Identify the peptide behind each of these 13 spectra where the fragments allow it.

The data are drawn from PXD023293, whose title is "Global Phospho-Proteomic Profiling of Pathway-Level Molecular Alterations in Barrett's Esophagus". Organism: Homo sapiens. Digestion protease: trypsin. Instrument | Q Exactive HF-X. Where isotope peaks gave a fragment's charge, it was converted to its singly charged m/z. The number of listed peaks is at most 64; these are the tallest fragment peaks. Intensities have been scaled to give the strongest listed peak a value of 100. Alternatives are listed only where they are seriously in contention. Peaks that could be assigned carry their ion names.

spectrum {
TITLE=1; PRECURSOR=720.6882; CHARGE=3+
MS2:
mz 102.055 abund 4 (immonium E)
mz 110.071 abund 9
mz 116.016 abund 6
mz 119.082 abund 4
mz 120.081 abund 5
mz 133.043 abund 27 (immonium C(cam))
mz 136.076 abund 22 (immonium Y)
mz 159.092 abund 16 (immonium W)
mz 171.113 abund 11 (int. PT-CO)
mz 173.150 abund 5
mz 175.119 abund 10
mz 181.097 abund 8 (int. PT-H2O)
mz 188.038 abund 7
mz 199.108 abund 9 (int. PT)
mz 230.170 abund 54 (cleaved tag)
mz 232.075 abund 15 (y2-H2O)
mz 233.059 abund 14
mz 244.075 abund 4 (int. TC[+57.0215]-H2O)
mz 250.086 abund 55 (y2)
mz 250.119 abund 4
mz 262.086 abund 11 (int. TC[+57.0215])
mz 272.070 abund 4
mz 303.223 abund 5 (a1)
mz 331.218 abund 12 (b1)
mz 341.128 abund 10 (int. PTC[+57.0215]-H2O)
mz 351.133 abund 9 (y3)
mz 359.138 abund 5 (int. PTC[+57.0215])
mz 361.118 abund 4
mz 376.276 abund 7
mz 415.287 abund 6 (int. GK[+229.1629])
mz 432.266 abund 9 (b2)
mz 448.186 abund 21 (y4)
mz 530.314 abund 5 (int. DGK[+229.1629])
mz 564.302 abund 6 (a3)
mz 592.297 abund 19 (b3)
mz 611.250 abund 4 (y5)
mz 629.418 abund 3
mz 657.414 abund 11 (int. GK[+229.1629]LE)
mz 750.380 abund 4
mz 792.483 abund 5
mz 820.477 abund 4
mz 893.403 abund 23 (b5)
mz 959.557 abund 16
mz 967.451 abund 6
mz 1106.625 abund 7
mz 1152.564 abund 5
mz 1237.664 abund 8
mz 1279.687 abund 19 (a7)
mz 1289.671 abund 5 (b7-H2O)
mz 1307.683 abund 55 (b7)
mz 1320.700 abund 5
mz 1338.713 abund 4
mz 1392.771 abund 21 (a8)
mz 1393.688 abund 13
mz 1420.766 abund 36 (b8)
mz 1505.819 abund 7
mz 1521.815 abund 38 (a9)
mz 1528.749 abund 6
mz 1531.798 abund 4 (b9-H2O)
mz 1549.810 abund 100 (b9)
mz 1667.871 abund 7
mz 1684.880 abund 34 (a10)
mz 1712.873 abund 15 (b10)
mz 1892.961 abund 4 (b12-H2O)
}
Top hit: [+229.1629]-TTC[+57.0215]WDGK[+229.1629]LEYPTC[+57.0215]A (near certain, 99%)
Mass error: -0.2 ppm; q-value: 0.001

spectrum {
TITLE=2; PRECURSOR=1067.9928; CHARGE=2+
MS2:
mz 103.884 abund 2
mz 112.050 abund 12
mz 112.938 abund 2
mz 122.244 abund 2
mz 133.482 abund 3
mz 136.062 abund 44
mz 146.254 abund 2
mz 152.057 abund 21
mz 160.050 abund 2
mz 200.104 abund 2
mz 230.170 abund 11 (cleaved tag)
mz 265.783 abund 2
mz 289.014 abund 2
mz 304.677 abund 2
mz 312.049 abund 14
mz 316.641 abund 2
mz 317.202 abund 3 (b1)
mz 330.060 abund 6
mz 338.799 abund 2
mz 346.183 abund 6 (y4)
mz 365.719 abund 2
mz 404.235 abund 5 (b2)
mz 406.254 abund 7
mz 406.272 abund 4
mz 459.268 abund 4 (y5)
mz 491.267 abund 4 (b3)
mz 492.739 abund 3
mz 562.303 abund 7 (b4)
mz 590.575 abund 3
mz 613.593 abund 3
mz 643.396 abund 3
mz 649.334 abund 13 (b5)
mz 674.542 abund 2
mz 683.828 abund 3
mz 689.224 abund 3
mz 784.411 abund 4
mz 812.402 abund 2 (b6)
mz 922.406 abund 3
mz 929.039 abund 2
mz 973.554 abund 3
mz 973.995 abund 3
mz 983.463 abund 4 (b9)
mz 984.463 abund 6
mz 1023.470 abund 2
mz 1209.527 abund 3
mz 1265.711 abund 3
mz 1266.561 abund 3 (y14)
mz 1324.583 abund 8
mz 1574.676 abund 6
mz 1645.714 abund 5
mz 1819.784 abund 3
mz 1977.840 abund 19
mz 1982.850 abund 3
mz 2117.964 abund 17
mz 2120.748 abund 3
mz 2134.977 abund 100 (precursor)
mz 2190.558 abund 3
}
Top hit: [+229.1629]-SSSASYGGGFGGGSC[+57.0215]QLGGGR (very likely, 90%)
Mass error: +0.5 ppm; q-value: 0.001; Protein: Keratin, type I cytoskeletal 13 (KRT13, P13646)

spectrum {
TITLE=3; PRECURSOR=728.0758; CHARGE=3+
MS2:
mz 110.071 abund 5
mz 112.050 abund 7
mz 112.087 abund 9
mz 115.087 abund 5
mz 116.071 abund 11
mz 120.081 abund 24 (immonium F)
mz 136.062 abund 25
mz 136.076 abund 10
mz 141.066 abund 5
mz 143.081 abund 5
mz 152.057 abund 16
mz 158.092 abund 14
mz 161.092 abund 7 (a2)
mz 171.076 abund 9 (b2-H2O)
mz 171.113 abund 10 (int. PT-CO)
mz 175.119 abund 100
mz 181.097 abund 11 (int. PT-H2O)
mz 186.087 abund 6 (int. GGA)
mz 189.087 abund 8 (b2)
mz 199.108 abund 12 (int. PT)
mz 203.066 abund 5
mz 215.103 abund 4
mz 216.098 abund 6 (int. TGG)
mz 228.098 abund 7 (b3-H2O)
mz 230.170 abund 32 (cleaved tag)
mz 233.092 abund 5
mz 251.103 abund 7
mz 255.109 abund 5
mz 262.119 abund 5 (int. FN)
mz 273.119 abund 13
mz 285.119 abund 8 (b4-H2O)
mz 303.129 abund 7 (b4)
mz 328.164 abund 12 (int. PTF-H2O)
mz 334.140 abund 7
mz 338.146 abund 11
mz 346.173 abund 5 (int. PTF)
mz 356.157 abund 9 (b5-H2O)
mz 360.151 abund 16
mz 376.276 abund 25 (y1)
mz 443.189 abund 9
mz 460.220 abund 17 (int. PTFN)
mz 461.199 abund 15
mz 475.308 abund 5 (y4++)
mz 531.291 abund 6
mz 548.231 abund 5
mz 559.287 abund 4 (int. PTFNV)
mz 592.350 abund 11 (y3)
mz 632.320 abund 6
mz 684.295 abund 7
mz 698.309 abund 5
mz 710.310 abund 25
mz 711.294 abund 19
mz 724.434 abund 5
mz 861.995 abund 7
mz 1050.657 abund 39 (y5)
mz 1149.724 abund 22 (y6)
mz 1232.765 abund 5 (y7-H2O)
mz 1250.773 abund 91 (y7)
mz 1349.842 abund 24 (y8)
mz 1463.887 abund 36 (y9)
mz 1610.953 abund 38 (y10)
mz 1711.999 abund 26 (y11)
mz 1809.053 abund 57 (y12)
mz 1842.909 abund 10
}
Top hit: STGGAPTFNVTVTK[+229.1629]TDK[+229.1629] (near certain, 99%)
Mass error: +0.4 ppm; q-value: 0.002; Protein: Profilin-1 (PFN1, P07737)

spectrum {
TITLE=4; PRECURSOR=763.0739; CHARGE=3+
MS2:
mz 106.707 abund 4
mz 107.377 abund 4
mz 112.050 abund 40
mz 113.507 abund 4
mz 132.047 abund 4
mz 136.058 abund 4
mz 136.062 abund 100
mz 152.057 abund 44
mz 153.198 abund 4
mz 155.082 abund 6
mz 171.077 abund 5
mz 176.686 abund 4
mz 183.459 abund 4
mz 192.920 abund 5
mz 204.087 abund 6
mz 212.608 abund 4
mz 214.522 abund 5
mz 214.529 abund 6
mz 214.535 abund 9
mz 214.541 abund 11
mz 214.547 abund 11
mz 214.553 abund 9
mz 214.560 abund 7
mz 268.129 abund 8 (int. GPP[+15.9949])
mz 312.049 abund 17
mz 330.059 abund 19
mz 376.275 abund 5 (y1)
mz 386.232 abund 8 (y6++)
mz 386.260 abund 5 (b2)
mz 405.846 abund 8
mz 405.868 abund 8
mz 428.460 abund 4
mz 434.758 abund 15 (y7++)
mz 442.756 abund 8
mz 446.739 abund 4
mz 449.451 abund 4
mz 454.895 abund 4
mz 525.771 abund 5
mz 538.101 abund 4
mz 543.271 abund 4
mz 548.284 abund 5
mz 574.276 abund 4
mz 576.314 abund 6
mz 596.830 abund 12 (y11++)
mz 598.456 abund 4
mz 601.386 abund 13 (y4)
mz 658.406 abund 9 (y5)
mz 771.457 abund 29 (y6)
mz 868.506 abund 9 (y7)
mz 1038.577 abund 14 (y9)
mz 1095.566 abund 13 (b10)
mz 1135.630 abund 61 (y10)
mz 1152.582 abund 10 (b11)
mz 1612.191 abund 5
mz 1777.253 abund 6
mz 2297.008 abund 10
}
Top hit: [+229.1629]-VGPP[+15.9949]GP[+15.9949]SGNAGPP[+15.9949]GPP[+15.9949]GPAGK[+229.1629] (long shot, 20%); or [+229.1629]-VGP[+15.9949]P[+15.9949]GPSGNAGPP[+15.9949]GPP[+15.9949]GPAGK[+229.1629] (long shot, 20%)
The site of the modification is ambiguous.

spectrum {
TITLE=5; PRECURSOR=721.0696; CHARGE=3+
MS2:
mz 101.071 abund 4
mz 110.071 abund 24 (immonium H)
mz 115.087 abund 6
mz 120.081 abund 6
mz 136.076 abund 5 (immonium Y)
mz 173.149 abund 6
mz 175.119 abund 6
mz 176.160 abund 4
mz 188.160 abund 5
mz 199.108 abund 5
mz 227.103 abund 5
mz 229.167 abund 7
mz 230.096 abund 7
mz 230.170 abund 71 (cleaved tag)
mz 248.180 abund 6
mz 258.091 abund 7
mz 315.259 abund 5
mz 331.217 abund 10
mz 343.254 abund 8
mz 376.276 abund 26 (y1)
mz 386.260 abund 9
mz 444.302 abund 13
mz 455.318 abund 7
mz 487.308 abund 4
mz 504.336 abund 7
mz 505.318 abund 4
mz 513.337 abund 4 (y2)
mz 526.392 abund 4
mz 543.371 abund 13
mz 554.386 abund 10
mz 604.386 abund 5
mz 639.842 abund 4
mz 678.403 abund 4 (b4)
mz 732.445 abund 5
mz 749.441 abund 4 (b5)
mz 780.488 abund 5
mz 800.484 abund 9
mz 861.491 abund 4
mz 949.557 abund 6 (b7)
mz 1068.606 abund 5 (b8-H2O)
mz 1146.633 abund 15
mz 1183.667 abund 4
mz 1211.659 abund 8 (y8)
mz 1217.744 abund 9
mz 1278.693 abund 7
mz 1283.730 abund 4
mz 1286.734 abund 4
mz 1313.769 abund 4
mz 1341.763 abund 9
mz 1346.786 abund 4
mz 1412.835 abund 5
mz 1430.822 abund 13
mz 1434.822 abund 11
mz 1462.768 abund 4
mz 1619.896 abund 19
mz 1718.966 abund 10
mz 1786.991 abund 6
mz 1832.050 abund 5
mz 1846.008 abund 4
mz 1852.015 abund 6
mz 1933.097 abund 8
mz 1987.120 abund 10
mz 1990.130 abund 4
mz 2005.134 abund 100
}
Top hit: [+229.1629]-ATLYALSHAVNNYHK[+229.1629] selected as M+1 (toss-up, 45%)

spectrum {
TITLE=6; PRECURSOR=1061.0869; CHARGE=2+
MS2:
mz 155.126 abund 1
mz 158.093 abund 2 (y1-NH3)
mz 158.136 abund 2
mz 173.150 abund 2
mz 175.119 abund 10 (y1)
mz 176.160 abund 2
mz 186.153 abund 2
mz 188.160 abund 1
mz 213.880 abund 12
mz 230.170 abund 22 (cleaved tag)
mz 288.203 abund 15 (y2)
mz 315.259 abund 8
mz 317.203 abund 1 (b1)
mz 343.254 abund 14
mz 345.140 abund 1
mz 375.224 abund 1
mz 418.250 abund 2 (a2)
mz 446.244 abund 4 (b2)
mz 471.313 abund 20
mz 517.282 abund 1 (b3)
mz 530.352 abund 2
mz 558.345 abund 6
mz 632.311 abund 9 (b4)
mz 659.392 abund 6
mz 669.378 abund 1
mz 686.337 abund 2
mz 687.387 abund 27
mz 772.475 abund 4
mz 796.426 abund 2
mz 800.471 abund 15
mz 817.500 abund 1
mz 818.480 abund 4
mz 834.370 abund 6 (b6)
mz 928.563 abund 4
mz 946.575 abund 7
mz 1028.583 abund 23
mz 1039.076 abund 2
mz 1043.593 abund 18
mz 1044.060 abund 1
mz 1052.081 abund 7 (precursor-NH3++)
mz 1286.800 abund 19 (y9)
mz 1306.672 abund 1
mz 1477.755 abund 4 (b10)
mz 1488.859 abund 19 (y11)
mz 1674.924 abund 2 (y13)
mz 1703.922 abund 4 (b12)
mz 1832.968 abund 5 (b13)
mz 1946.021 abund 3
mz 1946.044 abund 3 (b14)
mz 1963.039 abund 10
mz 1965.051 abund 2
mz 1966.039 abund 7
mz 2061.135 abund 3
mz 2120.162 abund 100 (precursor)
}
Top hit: [+229.1629]-SEADSDK[+229.1629]NATILELR selected as M+1 (near certain, 99%)
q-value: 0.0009; Protein: Desmoplakin (DSP, P15924)

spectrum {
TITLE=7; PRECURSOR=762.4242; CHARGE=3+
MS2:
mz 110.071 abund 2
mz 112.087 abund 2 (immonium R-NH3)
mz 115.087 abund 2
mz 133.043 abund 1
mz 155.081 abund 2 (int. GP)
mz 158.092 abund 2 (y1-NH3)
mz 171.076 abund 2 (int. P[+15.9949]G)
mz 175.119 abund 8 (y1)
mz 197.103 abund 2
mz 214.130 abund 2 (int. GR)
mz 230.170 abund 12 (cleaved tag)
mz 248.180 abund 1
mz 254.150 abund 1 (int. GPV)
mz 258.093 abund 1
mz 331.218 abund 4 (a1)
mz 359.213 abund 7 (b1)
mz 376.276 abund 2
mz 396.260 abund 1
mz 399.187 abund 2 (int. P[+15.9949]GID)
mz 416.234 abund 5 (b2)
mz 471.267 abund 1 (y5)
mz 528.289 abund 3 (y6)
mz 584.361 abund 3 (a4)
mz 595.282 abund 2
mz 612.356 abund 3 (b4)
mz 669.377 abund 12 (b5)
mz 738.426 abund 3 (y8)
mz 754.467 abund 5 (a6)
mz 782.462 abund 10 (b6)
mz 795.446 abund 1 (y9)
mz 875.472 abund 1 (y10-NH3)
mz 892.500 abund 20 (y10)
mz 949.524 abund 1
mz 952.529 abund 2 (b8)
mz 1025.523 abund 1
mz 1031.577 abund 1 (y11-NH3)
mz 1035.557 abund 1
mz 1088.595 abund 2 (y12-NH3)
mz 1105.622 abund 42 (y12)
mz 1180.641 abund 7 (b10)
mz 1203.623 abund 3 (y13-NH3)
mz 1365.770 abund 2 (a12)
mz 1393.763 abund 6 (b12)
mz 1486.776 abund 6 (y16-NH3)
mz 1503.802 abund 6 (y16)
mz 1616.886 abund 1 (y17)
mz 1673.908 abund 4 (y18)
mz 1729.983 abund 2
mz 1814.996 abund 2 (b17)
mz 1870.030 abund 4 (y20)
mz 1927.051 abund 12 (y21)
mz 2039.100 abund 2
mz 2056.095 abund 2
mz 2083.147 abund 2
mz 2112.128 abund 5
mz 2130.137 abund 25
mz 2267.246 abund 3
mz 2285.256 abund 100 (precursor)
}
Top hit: [+229.1629]-EGPVGLP[+15.9949]GIDGRPGPIGPAGAR (likely, 75%)

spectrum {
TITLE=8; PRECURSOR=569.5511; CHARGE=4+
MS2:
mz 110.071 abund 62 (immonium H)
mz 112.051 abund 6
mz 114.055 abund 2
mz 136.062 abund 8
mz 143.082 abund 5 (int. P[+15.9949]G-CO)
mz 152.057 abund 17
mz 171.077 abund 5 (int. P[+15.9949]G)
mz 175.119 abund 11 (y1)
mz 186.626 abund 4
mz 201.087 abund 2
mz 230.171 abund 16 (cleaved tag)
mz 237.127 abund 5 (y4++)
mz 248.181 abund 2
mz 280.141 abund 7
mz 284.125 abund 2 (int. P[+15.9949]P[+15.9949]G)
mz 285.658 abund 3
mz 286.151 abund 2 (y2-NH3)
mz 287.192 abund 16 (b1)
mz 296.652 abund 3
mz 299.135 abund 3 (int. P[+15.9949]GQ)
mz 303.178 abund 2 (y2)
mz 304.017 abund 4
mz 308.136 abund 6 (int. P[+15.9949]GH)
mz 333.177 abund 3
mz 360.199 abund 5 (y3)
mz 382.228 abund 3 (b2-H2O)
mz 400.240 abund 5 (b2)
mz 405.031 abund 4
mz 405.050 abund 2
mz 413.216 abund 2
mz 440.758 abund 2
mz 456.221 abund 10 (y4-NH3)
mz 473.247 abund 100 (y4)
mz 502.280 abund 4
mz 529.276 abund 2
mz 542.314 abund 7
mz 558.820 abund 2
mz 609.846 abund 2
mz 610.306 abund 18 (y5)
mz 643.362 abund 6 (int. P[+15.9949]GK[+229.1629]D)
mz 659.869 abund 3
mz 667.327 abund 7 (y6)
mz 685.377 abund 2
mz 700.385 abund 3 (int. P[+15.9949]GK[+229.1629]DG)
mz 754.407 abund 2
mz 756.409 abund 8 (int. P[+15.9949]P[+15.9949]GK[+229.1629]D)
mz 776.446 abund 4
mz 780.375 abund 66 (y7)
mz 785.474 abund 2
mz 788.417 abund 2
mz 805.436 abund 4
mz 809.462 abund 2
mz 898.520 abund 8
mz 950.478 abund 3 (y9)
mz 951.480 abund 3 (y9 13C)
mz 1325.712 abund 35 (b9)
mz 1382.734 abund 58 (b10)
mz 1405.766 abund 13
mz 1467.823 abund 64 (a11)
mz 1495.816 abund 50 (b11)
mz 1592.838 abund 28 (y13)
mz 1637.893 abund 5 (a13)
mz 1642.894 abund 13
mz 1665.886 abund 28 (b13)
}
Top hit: [+229.1629]-GP[+15.9949]P[+15.9949]GP[+15.9949]P[+15.9949]GK[+229.1629]DGLP[+15.9949]GHP[+15.9949]GQR (likely, 75%)

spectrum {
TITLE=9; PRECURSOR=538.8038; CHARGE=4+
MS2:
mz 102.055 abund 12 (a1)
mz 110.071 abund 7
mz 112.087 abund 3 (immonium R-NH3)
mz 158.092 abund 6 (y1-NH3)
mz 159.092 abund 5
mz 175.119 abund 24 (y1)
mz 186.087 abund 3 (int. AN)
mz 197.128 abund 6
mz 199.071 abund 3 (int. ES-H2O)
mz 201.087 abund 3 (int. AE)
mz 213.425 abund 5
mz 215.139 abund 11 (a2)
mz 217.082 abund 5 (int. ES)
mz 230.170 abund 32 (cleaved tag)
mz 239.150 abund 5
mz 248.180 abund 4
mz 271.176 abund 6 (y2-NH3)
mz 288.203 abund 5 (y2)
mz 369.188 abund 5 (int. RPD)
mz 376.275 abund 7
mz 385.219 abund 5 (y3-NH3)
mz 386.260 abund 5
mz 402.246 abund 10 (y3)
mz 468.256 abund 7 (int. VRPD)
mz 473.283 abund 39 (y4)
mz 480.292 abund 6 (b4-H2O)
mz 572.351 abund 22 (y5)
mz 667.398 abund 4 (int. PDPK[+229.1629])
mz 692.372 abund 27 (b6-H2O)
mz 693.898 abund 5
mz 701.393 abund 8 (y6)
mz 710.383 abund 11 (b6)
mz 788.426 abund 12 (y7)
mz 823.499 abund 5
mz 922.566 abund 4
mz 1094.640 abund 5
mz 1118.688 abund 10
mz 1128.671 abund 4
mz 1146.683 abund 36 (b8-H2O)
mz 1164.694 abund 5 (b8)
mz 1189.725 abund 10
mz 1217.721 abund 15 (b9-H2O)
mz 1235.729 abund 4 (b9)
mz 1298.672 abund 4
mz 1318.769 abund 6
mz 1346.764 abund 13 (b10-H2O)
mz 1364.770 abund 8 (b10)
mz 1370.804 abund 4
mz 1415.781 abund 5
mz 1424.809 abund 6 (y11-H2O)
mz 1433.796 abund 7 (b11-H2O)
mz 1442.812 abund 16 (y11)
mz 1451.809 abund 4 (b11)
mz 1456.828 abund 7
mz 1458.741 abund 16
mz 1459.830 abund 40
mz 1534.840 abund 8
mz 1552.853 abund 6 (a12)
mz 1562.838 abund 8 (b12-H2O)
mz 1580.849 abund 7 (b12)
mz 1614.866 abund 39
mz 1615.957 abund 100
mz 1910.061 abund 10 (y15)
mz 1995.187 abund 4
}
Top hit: EIVRPDPK[+229.1629]AESEVANLR (near certain, 99%)
Mass error: +0.5 ppm; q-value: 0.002; Protein: Periplakin (PPL, O60437)

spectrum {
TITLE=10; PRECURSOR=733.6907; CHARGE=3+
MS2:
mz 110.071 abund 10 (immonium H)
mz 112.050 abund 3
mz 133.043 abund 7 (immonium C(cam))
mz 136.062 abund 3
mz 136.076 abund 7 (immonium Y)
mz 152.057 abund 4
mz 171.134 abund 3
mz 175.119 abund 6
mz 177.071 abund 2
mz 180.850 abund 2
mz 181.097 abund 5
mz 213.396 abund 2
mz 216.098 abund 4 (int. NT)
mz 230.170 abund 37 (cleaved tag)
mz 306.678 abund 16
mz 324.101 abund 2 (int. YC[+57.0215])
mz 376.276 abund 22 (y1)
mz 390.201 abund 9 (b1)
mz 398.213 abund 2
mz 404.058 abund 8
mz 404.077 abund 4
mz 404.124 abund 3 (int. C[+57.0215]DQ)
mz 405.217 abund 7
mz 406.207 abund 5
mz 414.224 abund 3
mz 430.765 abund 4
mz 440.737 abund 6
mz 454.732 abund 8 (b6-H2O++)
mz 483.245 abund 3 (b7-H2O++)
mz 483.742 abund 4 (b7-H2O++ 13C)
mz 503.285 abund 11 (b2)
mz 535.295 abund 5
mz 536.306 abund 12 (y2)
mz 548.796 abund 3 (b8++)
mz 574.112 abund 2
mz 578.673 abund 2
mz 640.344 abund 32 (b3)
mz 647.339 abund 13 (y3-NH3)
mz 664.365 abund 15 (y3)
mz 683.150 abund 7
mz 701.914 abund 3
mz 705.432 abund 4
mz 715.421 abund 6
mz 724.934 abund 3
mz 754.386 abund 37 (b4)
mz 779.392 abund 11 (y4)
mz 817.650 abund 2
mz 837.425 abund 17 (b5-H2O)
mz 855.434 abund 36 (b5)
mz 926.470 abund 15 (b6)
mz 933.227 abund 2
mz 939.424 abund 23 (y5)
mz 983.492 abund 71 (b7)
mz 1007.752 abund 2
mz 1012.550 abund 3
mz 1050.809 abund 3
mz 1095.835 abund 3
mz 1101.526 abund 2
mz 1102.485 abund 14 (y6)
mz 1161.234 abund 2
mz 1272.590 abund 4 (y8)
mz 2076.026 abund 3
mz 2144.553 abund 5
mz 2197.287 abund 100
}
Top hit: [+229.1629]-C[+57.0215]IHNTAGIYC[+57.0215]DQC[+57.0215]K[+229.1629] selected as M+1 (near certain, 99%)
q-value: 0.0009; Protein: Laminin subunit gamma-2 (LAMC2, Q13753)

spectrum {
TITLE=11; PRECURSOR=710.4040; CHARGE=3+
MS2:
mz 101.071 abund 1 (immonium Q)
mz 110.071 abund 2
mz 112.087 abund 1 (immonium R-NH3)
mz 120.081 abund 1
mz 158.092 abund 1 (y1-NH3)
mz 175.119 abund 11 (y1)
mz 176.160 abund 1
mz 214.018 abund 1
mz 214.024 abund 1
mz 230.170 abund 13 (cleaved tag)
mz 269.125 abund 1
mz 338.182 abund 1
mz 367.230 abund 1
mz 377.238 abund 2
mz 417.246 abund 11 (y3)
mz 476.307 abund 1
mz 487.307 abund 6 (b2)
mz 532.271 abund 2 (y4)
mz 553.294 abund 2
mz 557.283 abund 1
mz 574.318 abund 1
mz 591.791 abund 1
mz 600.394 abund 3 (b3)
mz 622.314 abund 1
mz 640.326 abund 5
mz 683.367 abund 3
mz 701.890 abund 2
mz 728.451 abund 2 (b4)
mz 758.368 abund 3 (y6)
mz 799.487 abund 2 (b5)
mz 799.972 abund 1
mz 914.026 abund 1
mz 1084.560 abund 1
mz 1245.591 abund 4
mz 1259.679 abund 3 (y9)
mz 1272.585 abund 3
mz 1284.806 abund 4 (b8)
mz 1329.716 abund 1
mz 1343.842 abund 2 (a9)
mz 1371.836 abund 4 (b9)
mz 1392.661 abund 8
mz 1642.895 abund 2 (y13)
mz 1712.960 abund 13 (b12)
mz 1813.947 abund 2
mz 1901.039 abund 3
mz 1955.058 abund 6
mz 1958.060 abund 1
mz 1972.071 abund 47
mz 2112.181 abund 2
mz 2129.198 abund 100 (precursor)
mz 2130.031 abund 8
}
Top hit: K[+229.1629]ELQAAGK[+229.1629]SPEDLER (likely, 75%); or [+229.1629]-KELQAAGK[+229.1629]SPEDLER (long shot, 25%)
The site of the modification is ambiguous.
Protein: Glucose-6-phosphate isomerase (GPI, P06744)

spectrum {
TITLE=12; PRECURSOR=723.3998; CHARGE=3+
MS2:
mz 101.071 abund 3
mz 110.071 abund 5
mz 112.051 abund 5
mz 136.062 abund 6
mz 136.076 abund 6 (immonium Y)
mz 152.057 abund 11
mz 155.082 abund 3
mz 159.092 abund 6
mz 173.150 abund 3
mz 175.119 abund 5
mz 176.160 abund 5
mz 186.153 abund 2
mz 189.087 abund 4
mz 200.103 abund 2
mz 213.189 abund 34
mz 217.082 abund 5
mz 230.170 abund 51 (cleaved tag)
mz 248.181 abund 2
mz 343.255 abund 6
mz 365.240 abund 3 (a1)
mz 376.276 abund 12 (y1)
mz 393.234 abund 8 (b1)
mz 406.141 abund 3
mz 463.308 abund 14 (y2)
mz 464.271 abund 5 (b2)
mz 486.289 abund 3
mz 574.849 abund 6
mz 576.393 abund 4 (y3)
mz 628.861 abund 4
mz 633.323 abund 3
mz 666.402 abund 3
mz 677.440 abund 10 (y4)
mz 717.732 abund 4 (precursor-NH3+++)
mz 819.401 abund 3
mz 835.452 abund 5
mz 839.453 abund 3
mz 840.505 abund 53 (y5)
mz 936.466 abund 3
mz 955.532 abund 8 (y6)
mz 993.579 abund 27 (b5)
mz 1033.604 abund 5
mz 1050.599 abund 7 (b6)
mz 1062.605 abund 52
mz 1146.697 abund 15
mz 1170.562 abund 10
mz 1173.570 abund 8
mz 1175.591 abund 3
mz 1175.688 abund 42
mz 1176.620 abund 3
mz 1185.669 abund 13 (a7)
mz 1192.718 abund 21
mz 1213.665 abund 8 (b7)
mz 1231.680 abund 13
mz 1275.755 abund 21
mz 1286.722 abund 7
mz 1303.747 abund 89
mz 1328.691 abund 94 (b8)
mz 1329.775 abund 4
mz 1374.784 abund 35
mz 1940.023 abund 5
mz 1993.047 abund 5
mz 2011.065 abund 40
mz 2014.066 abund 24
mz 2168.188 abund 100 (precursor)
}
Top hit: [+229.1629]-YAGK[+229.1629]DGYN[+0.9840]YTLSK[+229.1629] (near certain, 99%)
Mass error: +0.3 ppm; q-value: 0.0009; Protein: Protein S100-A11 (S100A11, P31949)

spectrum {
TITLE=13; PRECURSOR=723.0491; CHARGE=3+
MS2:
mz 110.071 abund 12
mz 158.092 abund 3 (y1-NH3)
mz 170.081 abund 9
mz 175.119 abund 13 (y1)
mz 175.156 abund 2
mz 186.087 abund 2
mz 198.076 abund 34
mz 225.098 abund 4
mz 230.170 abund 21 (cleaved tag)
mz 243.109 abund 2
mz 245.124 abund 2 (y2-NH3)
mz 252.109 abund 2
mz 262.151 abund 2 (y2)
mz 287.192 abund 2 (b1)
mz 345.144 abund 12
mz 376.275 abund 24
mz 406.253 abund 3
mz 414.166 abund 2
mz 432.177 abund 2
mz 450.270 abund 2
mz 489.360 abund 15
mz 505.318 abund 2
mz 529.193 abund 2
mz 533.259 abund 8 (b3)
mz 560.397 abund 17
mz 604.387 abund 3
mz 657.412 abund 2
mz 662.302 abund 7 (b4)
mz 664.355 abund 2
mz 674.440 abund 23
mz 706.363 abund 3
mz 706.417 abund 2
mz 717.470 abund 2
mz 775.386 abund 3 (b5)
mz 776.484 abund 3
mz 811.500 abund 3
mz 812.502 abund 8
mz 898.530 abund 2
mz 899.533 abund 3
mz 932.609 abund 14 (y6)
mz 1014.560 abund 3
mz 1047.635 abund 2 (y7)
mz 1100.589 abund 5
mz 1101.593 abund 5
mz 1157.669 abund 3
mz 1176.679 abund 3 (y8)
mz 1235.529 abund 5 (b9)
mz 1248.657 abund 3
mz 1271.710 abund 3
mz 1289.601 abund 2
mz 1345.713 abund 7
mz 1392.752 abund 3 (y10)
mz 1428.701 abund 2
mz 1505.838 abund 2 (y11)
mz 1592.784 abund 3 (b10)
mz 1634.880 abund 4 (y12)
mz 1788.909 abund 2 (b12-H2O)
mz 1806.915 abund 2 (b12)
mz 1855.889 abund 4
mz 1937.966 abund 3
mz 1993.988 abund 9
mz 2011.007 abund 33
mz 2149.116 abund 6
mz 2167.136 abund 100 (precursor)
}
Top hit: [+229.1629]-GMDELSEEDK[+229.1629]LTVSR (near certain, 99%)
Mass error: +0.5 ppm; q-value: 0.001; Protein: ATP synthase F(1) complex subunit beta, mitochondrial (ATP5F1B, P06576)